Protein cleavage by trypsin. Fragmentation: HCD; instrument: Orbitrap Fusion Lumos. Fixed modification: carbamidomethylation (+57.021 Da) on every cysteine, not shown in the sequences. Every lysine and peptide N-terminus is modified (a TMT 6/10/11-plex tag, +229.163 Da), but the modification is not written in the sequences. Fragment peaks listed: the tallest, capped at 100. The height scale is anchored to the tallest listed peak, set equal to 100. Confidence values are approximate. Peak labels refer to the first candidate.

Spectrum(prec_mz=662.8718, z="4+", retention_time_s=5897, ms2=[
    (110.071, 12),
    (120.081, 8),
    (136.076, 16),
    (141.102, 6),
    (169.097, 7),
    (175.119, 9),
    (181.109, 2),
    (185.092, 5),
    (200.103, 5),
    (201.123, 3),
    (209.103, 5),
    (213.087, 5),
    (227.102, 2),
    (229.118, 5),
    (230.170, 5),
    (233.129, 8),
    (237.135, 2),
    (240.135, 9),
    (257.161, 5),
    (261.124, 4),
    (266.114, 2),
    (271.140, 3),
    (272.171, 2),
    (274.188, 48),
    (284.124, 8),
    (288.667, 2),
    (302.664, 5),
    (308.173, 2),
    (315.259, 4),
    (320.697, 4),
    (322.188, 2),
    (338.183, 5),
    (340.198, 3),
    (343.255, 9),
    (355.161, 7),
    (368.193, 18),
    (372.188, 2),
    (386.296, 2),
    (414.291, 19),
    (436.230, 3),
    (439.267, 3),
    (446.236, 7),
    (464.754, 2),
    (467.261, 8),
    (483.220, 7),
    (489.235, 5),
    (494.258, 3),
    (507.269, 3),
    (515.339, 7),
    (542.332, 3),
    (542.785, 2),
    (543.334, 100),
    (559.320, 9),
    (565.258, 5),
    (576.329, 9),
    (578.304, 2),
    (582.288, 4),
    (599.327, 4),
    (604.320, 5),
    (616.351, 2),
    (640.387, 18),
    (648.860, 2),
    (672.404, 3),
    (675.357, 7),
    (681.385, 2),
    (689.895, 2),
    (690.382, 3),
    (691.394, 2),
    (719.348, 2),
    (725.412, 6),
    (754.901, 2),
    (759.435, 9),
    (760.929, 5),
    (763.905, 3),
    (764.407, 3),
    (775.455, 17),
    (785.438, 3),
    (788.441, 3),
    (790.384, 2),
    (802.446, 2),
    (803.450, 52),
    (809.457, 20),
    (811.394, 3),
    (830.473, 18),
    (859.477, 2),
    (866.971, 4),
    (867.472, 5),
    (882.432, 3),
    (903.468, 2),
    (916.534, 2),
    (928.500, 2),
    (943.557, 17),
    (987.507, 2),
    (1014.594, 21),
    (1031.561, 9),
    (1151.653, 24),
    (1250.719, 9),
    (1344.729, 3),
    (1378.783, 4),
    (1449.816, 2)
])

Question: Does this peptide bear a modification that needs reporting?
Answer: No, none.

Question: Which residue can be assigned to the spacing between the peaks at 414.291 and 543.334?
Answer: That is a gap of 129.043, so it matches glutamate (E) (residue mass 129.043).

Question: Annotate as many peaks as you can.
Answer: 110.071 imm. H, 136.076 imm. Y, 141.102 internal-PA-CO, 169.097 internal-PA, 175.119 y1, 181.109 internal-HA-CO, 185.092 internal-DP-CO, 200.103 internal-AQ, 201.123 internal-SI, 209.103 internal-HA, 213.087 internal-DP, 227.102 internal-EP, 229.118 internal-ID, 230.170 whole tag, 233.129 internal-PY-CO, 237.135 internal-VH, 240.135 internal-PAA, 257.161 y2-NH3, 261.124 internal-PY, 271.140 internal-AAQ, 274.188 y2, 284.124 internal-DPA, 308.173 internal-VHA, 315.259 a1, 322.188 internal-HAI, 343.255 b1, 355.161 internal-DPAA, 368.193 internal-PAAQ, 372.188 y3-NH3, 386.296 a2, 414.291 b2, 436.230 internal-AQVH, 446.236 y4, 467.261 internal-PAAQV, 489.235 internal-PYID, 515.339 a3, 543.334 b3, 559.320 y5, 576.329 y11++, 604.320 internal-PAAQVH, 640.387 b4, 672.404 y6, 681.385 y13-NH3++, 689.895 y13++, 725.412 y14++, 759.435 y7, 760.929 y15++, 775.455 a5, 785.438 b5-H2O, 803.450 b5, 809.457 y16++, 830.473 y8, 866.971 y17++, 867.472 y17++ iso1, 916.534 b6, 943.557 y9, 1014.594 y10, 1031.561 b7, 1151.653 y11, 1250.719 y12, 1378.783 y13, 1449.816 y14

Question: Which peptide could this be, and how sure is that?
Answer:
#1 LAEPYIDPAAQVHAIASIIGDVR (prob. 99%)
Likely also present: LSADFHSPLVTELQAFVSSSER [z=4] - 565.258 y5, 616.351 b4, 811.394 y7, 882.432 y8, 987.507 b7